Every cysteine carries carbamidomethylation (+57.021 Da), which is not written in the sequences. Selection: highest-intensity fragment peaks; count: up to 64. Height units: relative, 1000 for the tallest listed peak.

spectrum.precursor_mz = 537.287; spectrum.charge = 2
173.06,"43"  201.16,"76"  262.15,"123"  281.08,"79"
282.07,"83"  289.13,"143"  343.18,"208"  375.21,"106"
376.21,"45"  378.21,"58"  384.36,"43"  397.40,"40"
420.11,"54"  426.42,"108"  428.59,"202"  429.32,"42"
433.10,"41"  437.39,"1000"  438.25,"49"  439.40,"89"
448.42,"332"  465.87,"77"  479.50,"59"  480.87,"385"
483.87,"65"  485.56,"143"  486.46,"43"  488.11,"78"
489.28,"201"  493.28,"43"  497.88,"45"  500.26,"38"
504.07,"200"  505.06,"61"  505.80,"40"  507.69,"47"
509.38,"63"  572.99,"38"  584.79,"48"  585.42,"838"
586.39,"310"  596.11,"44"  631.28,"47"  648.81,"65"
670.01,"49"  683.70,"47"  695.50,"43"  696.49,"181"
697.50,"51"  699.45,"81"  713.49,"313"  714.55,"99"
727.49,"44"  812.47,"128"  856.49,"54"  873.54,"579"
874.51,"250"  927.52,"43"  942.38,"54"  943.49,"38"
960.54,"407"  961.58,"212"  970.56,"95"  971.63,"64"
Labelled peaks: 201.16: b2; 262.15: y2; 343.18: b3-H2O; 375.21: y3; 437.39: y7(2+); 480.87: y8(2+); 489.28: b4; 585.42: y5; 695.50: y6-H2O; 696.49: y6-NH3; 697.50: y6-NH3 M+1; 699.45: b6; 713.49: y6; 714.55: y6 M+1; 812.47: b7; 856.49: y7-NH3; 873.54: y7; 874.51: y7 M+1; 927.52: b8; 960.54: y8; 961.58: y8 M+1
Sequence: ISCQPLLDK
Confidence: 0.99
Close rivals: nothing close
Explained intensity: 61%
Bond coverage: 7 of 8
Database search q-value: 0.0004
Order not fixed by the main ion series: P5-L6

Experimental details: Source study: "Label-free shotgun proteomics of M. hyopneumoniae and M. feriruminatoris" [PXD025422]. The study's record names Mesomycoplasma hyopneumoniae 232 and Mycoplasma feriruminatoris. Recorded for this sample: strain: 232; material: cells; medium: Hayflick medium without glucose with 0.5% sodium pyruvate; time: 48 h growth. Protease: trypsin. Run on LTQ Orbitrap Velos, fragmented with CID. Low-resolution MS/MS; allow 0.5 m/z on fragment masses.